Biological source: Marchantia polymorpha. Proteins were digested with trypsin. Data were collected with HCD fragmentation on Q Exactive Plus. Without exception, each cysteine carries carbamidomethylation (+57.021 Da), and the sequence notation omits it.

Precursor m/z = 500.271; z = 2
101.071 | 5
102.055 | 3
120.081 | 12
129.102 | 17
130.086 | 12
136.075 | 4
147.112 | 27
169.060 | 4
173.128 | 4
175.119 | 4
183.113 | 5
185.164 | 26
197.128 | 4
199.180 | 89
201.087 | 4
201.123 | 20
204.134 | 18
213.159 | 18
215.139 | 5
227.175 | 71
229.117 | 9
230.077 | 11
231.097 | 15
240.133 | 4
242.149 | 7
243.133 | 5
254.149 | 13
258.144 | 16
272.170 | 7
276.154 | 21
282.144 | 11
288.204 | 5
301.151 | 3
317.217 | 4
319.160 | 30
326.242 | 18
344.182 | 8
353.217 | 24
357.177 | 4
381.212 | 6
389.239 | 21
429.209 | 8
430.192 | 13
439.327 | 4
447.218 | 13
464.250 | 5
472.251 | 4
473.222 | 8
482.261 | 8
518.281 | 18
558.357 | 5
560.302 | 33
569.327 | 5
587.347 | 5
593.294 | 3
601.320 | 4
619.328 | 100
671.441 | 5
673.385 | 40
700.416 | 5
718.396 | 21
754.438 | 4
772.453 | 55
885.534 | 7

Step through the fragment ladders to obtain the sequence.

Neutral precursor mass: 998.527 Da, from m/z 500.271 at charge 2+.

Take water plus a proton (19.018) as the start and read the y series from the C-terminus:
y1 147.112: +128.094 = K
y2 276.154: +129.042 = E
y3 389.239: +113.085 = L/I
y4 518.281: +129.042 = E
y5 619.328: +101.047 = T
y6 718.396: +99.068 = V
Step from the final y ion to the whole peptide (MH+): 281.14 = an unresolved gap

The b-ion series, read from the N-terminus, with a start of 1.007 (one proton):
b? 169.060: +168.053 = an unresolved gap
b? 282.144: +113.084 = L/I
b? 381.212: +99.068 = V
b? 482.261: +101.049 = T

What the steps support is [168.053]LVTELEK; they leave the rest open. L is written for L/I.

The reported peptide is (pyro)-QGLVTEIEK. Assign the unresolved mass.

168.053 = (pyro)-QG (calculated 168.053)
The peptide's calculated mass is 998.528 Da.

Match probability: 99%
Fragment assignments:
- immonium Q, 101.07
- immonium E, 102.06
- y1-H2O, 129.10
- y1-NH3, 130.09
- y1, 147.11
- b2, 169.06
- a3, 254.15
- y2-H2O, 258.14
- y2, 276.15
- b3, 282.14
- int(TEI), 344.18
- a4, 353.22
- b4, 381.21
- y3, 389.24
- b5-H2O, 464.25
- int(TEIE), 473.22
- b5, 482.26
- y4, 518.28
- b6-H2O, 593.29
- y5-H2O, 601.32
- y5, 619.33
- y6, 718.40